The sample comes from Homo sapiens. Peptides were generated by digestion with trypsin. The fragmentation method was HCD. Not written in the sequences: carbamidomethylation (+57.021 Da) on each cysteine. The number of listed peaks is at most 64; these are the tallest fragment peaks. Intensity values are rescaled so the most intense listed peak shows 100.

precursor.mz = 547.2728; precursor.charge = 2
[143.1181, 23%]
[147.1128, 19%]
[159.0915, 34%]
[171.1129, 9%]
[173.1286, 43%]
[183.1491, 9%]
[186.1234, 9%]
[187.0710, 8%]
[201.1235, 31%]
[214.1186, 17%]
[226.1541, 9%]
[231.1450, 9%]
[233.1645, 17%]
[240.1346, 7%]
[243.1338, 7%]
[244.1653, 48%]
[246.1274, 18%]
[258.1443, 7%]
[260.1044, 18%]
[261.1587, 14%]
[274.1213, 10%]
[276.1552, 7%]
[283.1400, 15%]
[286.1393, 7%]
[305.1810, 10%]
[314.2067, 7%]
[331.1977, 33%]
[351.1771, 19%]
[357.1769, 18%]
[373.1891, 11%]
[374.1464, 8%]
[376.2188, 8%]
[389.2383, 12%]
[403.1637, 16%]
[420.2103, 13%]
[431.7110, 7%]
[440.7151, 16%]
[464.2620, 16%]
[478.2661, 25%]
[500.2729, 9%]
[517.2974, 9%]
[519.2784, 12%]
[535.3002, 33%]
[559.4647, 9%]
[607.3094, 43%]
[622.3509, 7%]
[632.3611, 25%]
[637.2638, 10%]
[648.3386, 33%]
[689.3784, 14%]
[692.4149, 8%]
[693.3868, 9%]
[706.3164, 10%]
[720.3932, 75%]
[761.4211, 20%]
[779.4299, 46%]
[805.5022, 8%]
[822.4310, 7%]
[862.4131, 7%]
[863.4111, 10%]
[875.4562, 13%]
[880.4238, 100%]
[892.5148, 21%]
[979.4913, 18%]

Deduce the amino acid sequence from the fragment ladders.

The precursor has m/z 547.2728 and charge 2+, which gives a neutral mass of 1092.531 Da.

For the y series, read from the C-terminus and start from water plus a proton (19.018):
y1 147.1128: +128.0950 = K
y2 244.1653: +97.0525 = P
y3 331.1977: +87.0324 = S
y4 478.2661: +147.0684 = F
y5 607.3094: +129.0433 = E
y6 720.3932: +113.0838 = L/I
y7 880.4238: +160.0306 = C(+57.02)
y8 979.4913: +99.0675 = V
Between the last y ion and the whole peptide (MH+): 114.05 = tentatively N, or G + G

b series, N-terminal end first, starting from the mass of a proton (1.007):
b2 214.1186: +213.1113 = a gap that may be G + R, or N + V (this step gives no order)
b3 374.1464: +160.0278 = C(+57.02)

What the steps support is {114.05}VCLEFSPK; they leave the rest open. Leu and Ile weigh the same, so both are written L.

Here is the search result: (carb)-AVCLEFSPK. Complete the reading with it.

(carb)-A accounts for the 114.05 gap (calc. 114.043).
Calculated mass 1092.527 Da; observed 1092.531 Da.

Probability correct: 0.99
Fragment matches:
| m/z | ion |
|---|---|
| 147.1128 | y1 |
| 186.1234 | a2 |
| 214.1186 | b2 |
| 226.1541 | y2-H2O |
| 244.1653 | y2 |
| 331.1977 | y3 |
| 373.1891 | internal VCL |
| 374.1464 | b3 |
| 403.1637 | internal CLE |
| 431.7110 | y7-H2O 2+ |
| 440.7151 | y7 2+ |
| 478.2661 | y4 |
| 607.3094 | y5 |
| 720.3932 | y6 |
| 862.4131 | y7-H2O |
| 880.4238 | y7 |
| 979.4913 | y8 |